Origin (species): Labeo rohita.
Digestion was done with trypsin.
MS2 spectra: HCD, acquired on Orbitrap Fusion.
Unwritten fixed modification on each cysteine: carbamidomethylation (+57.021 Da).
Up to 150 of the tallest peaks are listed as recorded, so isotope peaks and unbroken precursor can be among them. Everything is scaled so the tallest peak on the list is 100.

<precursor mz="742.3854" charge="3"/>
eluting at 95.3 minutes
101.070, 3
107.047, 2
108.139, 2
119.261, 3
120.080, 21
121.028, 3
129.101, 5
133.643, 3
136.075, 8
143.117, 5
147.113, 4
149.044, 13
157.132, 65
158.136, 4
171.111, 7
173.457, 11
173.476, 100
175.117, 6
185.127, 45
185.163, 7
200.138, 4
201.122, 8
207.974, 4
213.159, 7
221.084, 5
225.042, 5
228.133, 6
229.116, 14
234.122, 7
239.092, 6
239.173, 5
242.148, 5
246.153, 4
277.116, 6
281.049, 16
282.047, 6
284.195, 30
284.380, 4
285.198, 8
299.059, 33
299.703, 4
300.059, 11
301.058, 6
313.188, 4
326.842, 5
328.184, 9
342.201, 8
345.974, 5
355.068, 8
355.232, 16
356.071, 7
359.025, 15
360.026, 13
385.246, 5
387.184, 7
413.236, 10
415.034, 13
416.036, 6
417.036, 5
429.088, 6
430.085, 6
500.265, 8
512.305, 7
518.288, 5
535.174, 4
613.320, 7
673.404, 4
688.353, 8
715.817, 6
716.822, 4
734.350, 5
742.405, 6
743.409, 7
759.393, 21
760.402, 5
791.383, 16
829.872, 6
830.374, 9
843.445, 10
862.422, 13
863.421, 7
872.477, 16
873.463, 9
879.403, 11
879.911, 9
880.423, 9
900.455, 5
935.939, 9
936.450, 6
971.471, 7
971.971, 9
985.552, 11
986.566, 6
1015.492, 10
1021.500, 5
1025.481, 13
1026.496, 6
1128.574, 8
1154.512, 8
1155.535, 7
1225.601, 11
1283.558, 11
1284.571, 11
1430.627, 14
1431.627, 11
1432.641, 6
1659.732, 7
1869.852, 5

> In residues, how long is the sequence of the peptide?
It has 20 residues.

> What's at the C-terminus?
Lysine, i.e. K.

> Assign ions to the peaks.
y1 +K at 147.113, y4 +DQK at 518.288, y6 +TD at 734.350, y7 +G at 791.383, y8 +A at 862.422, y9 +Y at 1025.481, y10 +E at 1154.512, y11 +E at 1283.558, y12 +F at 1430.627, y12 2+ at 715.817, y14 2+ +EV at 829.872, y15 2+ +V at 879.403, y16 2+ +I at 935.939, y17 2+ +A at 971.471, b2 +AI at 185.127, b3 +V at 284.195, b4 +A at 355.232, y1-H2O at 129.101, y7-H2O 2+ at 387.184, a2 at 157.132, VEV internal at 328.184, IVE internal at 342.201, AIVE internal at 413.236, Imm-Q at 101.070, Imm-F at 120.080, Imm-Y at 136.075, a2 isotope at 158.136, b3 isotope at 285.198, y14 2+ isotope at 830.374, y8 isotope at 863.421, y15 2+ isotope at 879.911, y17 2+ isotope at 971.971, y11 isotope at 1284.571, y12 isotope at 1431.627, y12 2nd isotope at 1432.641

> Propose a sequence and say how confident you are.
AIVAIVEVFEEYAGTDDQKK - 99%

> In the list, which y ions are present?
y1, y4, y6, y7, y8, y9, y10, y11, y12, y14, y15, y16 and y17.

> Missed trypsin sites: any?
The number of missed sites is 1: after K19.

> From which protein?
Guanylate-binding 1-like protein (ROHU_033453, A0A498LIE8), residues 24 to 43 (not unique: other genes encoding it, 1).